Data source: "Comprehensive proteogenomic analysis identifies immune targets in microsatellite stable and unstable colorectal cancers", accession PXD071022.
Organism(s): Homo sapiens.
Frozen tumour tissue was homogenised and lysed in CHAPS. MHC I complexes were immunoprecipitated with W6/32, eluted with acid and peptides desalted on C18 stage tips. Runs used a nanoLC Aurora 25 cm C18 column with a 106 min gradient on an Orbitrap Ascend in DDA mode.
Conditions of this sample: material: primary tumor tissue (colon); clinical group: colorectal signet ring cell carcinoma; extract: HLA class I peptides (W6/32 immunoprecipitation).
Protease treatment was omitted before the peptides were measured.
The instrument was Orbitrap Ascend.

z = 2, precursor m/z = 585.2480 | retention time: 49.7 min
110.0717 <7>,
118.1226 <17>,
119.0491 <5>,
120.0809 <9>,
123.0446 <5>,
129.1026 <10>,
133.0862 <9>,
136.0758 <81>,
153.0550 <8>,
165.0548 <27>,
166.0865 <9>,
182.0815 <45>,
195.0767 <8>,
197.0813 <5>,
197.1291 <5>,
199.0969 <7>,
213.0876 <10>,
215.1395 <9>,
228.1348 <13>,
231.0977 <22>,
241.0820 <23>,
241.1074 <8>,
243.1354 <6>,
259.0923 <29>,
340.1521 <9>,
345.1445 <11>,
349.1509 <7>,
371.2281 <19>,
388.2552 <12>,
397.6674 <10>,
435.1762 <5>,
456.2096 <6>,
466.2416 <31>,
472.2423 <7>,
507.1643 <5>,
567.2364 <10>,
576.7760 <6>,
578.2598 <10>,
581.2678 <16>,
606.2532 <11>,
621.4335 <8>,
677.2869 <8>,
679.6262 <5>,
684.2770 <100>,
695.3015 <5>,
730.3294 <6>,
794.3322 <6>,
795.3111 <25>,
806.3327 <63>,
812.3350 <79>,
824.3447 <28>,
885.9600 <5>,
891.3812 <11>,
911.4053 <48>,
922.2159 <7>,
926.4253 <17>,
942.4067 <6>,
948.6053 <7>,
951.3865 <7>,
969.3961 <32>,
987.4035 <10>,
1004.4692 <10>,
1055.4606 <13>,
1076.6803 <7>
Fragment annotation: {"166.0865": "y_1", "466.2416": "y_4", "581.2678": "y_5", "684.2770": "y_6", "812.3350": "y_7", "911.4053": "y_8", "456.2096": "y_8^2", "259.0923": "b_2", "794.3322": "y_7-18", "795.3111": "y_7-17", "397.6674": "y_7-18^2", "241.0820": "b_2-18", "340.1521": "b_3-18", "231.0977": "a_2", "120.0809": "immonium F"}
Proposed peptide: EEVQCDGRSF
Probability: 0.99
PTMs: none
Calculated mass: 1168.4819 Da
Explained intensity: 40%
Bonds covered: 6 of 9
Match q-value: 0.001
From protein: Cysteine and glycine-rich protein 2 (CSRP2, Q16527)
Location: 21-30
Precursor neutral mass: 1168.481 Da
Residues the ladder does not order: G7-S9